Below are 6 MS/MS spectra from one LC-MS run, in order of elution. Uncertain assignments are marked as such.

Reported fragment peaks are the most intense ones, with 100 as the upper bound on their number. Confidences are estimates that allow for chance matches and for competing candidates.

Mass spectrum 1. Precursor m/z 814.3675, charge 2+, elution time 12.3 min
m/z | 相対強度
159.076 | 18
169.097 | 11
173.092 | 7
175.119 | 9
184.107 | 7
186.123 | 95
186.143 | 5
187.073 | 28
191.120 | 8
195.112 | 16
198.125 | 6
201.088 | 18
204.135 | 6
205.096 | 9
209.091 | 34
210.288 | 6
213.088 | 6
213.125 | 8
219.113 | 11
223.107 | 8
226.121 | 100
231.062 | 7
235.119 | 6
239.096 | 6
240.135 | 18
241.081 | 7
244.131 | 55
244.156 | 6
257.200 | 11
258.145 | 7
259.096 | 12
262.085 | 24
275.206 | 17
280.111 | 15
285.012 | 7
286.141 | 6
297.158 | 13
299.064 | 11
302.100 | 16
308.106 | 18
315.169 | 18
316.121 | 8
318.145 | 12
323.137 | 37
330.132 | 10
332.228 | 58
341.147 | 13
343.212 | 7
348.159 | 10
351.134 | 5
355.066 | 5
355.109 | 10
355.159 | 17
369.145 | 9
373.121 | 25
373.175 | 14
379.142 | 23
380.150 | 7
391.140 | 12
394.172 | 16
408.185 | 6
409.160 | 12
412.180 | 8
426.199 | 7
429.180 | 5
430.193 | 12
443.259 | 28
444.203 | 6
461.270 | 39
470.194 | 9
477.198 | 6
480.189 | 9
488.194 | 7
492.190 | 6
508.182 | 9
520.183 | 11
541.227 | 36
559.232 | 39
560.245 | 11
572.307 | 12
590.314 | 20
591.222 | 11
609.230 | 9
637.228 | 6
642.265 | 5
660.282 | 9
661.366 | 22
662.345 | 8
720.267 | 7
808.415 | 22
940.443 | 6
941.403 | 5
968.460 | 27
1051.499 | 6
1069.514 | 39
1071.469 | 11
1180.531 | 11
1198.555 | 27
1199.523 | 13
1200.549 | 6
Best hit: ADDKETC(+57.02)FAEEGKK
Conf.: 0.99
Ion assignments: 332.228 -> y3 | 461.270 -> y4 | 1069.514 -> y9 | 559.232 -> b5 | 541.227 -> b5-H2O | 187.073 -> b2 | 443.259 -> y4-H2O | 1198.555 -> y10 | 968.460 -> y8 | 379.142 -> int C(+57.02)FA | 808.415 -> y7 | 590.314 -> y5 | 159.076 -> a2 | 315.169 -> int EGK | 275.206 -> y2 | 355.159 -> int DKE-H2O | 302.100 -> b3 | 373.175 -> int DKE | 297.158 -> int EGK-H2O | 430.193 -> b4 | 572.307 -> y5-H2O | 1180.531 -> y10-H2O | 257.200 -> y2-H2O | 480.189 -> int TC(+57.02)FA | 660.282 -> b6 | 412.180 -> b4-H2O | 1051.499 -> y9-H2O | 477.198 -> int FAEE | 642.265 -> b6-H2O

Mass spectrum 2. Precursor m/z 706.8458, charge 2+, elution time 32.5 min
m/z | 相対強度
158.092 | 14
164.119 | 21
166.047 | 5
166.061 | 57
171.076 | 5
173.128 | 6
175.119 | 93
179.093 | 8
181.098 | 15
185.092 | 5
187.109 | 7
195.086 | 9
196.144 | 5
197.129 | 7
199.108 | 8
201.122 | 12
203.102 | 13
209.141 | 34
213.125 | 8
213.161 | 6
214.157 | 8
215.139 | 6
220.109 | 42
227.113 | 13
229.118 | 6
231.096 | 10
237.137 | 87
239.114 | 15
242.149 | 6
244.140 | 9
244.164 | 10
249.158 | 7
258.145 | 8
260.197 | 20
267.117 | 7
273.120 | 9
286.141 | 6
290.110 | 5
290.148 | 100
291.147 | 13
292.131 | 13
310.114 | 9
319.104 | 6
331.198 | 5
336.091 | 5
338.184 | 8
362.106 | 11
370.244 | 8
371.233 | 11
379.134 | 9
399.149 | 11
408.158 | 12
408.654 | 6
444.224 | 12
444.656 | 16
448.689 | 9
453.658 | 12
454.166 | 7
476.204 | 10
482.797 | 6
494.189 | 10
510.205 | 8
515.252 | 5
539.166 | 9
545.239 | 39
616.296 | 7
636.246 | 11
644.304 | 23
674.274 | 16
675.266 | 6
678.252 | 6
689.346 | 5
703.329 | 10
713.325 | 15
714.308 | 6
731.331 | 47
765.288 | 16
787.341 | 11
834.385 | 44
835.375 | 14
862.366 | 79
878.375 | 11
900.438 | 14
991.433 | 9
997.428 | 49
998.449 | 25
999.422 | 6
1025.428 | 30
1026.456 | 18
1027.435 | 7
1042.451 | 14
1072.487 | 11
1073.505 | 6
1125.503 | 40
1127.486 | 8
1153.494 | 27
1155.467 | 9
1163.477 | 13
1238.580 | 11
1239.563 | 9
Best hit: SRAEAESMYQIK
Conf.: 0.99
Ion assignments: 862.366 -> b8 | 731.331 -> b7 | 1125.503 -> a10 | 1025.428 -> b9 | 1153.494 -> b10 | 644.304 -> b6 | 260.197 -> y2 | 713.325 -> b7-H2O | 227.113 -> b2-NH3 | 444.224 -> b4 | 371.233 -> y3-NH3 | 244.140 -> b2 | 370.244 -> y3-H2O | 714.308 -> b7-NH3 | 515.252 -> b5

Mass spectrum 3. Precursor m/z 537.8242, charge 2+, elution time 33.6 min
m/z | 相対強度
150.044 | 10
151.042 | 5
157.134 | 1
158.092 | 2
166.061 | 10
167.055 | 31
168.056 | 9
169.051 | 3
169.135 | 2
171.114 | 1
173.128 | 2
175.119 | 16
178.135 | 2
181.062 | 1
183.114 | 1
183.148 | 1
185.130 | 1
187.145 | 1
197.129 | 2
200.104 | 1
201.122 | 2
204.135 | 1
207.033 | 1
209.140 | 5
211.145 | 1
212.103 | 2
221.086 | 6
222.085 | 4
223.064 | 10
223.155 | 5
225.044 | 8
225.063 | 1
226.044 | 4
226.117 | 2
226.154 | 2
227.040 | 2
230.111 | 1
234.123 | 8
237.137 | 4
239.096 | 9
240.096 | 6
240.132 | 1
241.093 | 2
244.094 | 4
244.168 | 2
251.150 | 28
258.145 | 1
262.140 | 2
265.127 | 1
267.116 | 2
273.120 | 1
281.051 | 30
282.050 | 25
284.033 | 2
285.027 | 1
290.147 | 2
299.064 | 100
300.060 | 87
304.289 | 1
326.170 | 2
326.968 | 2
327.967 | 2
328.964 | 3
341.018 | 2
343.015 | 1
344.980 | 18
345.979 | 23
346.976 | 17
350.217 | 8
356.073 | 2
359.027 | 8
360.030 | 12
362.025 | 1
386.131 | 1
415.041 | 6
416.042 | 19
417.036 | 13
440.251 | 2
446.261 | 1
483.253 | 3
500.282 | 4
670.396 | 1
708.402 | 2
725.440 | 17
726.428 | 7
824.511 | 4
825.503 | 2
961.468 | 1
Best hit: IHVPKPLDR
Conf.: 0.90
Ion assignments: 251.150 -> b2 | 725.440 -> y6 | 175.119 -> y1 | 350.217 -> b3 | 223.155 -> a2 | 824.511 -> y7 | 500.282 -> y4 | 483.253 -> y4-NH3 | 290.147 -> y2 | 158.092 -> y1-NH3 | 708.402 -> y6-NH3 | 273.120 -> y2-NH3

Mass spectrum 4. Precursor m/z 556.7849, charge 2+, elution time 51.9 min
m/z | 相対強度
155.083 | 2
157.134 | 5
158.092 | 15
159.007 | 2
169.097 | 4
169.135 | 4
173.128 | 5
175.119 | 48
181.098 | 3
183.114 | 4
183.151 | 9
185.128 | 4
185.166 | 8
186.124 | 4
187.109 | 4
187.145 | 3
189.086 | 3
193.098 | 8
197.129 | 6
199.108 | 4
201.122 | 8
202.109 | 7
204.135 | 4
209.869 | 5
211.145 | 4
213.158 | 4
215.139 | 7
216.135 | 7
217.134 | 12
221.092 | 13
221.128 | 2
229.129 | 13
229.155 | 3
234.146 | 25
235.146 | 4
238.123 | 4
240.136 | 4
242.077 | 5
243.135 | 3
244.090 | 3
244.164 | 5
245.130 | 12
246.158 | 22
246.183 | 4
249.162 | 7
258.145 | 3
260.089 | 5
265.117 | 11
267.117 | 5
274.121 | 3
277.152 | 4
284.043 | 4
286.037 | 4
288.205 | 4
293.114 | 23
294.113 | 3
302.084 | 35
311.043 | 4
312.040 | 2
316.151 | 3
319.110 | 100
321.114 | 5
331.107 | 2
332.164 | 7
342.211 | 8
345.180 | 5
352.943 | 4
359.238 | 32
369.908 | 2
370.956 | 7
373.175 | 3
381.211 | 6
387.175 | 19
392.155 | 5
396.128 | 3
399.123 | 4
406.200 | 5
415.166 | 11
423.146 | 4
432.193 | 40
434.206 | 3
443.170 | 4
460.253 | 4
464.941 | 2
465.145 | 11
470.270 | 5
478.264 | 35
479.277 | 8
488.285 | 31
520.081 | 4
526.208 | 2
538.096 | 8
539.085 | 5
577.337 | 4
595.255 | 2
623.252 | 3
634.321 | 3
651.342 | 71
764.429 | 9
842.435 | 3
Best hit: YGSDIVPFSK
Conf.: 0.90
Ion assignments: 478.264 -> y4 | 234.146 -> y2 | 221.092 -> b2 | 193.098 -> a2 | 216.135 -> y2-H2O | 381.211 -> y3 | 577.337 -> y5 | 460.253 -> y4-H2O | 423.146 -> b4

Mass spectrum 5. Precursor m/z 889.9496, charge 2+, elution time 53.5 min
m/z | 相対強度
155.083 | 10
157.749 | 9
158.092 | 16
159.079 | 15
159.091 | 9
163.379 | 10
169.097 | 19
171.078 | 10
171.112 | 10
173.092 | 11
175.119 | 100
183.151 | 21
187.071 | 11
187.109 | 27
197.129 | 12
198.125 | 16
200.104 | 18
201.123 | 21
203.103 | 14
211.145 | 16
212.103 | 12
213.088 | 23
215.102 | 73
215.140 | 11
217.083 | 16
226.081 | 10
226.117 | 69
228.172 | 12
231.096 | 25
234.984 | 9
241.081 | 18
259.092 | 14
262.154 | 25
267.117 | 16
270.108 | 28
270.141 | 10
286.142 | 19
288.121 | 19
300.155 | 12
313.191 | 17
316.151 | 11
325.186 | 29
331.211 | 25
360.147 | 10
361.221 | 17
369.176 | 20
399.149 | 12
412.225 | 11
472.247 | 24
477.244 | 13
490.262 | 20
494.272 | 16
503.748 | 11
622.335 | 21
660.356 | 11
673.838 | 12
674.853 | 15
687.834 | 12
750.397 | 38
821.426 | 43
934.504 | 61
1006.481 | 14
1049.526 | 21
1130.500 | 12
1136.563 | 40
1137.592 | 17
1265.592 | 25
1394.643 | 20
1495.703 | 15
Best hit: unknown
Seems to contain ions of: VDATEESDLAQQYGVR, charge 2, m/z 890.92; its peaks: 175.119 -> y1 | 215.102 -> b2 | 286.142 -> b3 | 331.211 -> y3 | 494.272 -> y4 | 622.335 -> y5 | 821.426 -> y7 | 1136.563 -> y10 | 1495.703 -> y13

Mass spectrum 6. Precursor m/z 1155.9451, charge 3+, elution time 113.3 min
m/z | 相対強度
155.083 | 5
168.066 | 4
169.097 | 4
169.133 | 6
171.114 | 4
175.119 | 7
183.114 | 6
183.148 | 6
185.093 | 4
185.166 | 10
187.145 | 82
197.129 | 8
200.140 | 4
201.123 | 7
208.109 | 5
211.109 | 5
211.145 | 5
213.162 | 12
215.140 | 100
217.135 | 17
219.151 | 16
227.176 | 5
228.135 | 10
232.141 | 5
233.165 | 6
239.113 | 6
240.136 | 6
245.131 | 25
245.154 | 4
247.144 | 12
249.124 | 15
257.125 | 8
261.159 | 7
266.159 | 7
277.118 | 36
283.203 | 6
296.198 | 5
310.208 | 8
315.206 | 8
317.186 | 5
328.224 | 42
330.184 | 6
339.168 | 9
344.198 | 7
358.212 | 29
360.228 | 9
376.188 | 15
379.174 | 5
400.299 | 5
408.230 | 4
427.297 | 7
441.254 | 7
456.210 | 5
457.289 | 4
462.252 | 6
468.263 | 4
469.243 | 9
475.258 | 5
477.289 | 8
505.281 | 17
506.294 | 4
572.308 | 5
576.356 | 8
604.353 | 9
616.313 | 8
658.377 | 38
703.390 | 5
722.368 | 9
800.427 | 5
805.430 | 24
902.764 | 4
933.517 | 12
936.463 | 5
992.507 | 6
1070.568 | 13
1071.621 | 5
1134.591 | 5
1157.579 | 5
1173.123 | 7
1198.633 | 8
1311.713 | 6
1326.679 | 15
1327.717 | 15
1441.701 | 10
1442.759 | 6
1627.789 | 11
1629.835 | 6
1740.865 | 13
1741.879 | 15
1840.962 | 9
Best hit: TLLVFEVQQPFLFVLWDQQHKFPVFM(+15.99)GR
Conf.: 0.90
Ion assignments: 215.140 -> b2 | 187.145 -> a2 | 328.224 -> b3 | 358.212 -> int PFL | 505.281 -> int PFLF | 376.188 -> int VFE | 604.353 -> int PFLFV | 360.228 -> int LVF | 722.368 -> y6 | 197.129 -> b2-H2O | 310.208 -> b3-H2O | 427.297 -> b4 | 344.198 -> int FPV | 175.119 -> y1 | 232.141 -> y2 | 379.174 -> y3 | 475.258 -> int VFEV | 1134.591 -> y9 | 408.230 -> int FLF

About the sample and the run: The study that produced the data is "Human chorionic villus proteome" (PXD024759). The analysed material came from Homo sapiens. Conditions of this sample: material: chorionic villus. Digestion enzyme: trypsin. Source instrument: Q Exactive.